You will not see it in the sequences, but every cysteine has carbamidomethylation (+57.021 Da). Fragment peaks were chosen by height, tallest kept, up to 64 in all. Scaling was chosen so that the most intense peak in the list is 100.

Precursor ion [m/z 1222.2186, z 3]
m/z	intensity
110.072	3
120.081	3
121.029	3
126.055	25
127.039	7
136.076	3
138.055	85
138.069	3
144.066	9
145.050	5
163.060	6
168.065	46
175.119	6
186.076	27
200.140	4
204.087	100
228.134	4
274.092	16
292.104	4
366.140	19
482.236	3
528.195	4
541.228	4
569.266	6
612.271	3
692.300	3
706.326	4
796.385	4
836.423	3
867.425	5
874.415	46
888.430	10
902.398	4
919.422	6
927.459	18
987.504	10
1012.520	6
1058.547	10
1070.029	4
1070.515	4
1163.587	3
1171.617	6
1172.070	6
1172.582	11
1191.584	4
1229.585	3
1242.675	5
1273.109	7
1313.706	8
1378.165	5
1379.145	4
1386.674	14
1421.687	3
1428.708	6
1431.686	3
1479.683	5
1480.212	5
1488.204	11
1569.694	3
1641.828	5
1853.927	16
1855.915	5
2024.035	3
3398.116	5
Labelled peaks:
  204.09 oxonium HexNAc
  138.06 oxonium HexNAc fragment
  168.07 oxonium HexNAc-2H2O
  874.42 y8
  186.08 oxonium HexNAc-H2O
  366.14 oxonium HexHexNAc
  927.46 y18++
  1853.93 y18
  1386.67 Y0++
  1172.58 y23++ M+1
  1488.20 Y1++
  987.50 y9
  1058.55 y10
  144.07 oxonium HexNAc fragment
  1313.71 y13
  1273.11 y25++
  1428.71 y14
  569.27 y5
  1012.52 y20++
  919.42 b9
  1171.62 y11
  1172.07 y23++
  175.12 y1
  1641.83 y16
  1242.68 y12
  706.33 y6
  902.40 b9-NH3
  528.20 oxonium Hex2HexNAc
  200.14 a2
  541.23 PDNVD internal
  228.13 b2
  1070.03 y21++
  120.08 imm(F)
  2024.04 y20
  110.07 imm(H)
  136.08 imm(Y)
  482.24 y4
  1229.59 y24++
Sequences that fit:
- NISDGFDGIPDNVDAALALPAHSYSGR with an N-glycan of about 892 Da, composition not settled	0.90
Precursor neutral mass: 3663.634 Da

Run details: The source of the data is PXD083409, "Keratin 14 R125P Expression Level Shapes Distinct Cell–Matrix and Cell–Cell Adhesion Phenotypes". The sample is from Homo sapiens. Experimental condition: material: integrin adhesion complexes from keratinocytes; time: 72 h culture; extract: DTBP-crosslinked integrin adhesion complex isolation, in-gel trypsin digestion. Protein cleavage by trypsin. Acquired on Q Exactive HF.